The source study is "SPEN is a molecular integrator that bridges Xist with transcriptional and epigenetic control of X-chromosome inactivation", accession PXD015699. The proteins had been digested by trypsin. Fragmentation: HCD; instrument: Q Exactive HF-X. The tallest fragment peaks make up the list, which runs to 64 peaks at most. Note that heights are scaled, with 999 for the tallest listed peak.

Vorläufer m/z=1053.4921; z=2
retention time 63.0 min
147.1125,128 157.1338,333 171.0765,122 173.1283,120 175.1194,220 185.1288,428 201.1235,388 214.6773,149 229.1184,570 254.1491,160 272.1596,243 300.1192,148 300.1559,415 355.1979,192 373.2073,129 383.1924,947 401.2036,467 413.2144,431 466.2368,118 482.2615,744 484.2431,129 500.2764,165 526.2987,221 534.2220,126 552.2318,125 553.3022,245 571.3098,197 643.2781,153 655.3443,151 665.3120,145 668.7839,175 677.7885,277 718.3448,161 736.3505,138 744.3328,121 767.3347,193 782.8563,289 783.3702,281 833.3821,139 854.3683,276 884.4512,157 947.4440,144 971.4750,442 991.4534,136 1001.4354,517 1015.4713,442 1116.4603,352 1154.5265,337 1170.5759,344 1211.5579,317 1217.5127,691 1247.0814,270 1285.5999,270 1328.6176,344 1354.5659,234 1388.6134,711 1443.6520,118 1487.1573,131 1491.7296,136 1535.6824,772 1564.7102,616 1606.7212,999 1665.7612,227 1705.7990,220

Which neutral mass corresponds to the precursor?
2104.970 Da, found by subtracting 1.00728 from the m/z and multiplying the difference by 2.

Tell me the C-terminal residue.
K = lysine.

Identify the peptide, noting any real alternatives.
- DLATVAFCDAQSTQEIHEK (confidence 99%)

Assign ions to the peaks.
1606.7212 (y14); 383.1924 (b4-H2O); 1535.6824 (y13); 482.2615 (b5-H2O); 1388.6134 (y12); 229.1184 (b2); 401.2036 (b4); 971.4750 (y8); 413.2144 (y3); 300.1559 (b3); 201.1235 (a2); 1170.5759 (y10); 1285.5999 (y11); 553.3022 (b6-H2O); 272.1596 (a3); 526.2987 (y4); 1705.7990 (y15); 571.3098 (b6); 500.2764 (b5); 884.4512 (y7); 655.3443 (y5); 147.1125 (y1)
Looks chimeric with: LASTEYAIYDHNITPLHTDFSGSSTERM, charge 3, m/z 1052.82; its peaks: 185.1288 (b2); 373.2073 (b4); 665.3120 (b6); 736.3505 (b7); 767.3347 (y7); 854.3683 (y8); 1001.4354 (y9); 1116.4603 (y10); 1217.5127 (y11); 1354.5659 (y12); 1564.7102 (y14); 1665.7612 (y15)